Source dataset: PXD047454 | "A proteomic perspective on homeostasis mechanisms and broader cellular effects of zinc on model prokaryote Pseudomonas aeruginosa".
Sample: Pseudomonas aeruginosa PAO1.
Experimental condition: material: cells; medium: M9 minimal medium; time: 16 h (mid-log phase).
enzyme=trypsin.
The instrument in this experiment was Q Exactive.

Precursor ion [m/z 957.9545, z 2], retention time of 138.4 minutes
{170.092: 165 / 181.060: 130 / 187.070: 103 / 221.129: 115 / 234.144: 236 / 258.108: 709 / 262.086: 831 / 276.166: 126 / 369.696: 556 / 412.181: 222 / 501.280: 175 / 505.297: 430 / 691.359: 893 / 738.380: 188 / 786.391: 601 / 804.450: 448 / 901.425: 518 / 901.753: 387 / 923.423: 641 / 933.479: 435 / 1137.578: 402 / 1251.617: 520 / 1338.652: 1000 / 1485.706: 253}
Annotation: y2 234.14 | y5 505.30 | y7 691.36 | y8 804.45 | y9 933.48 | y11 1137.58 | y12 1251.62 | y13 1338.65 | y14 1485.71 | b3 258.11 | b5-H2O 412.18 | int. GE 187.07
Top candidate: AGEATFSNGFELGEGTLSK, probability 0.99
Mods: none
Formula: C83H127N21O31
Error: -3.3 ppm
Share of listed intensity explained: 56%
Backbone bonds with an ion: 10 of 18
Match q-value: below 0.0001
From protein: Lipoprotein (PA5340, Q9HTL8)
Location: 61-79
Protein's organism: Pseudomonas aeruginosa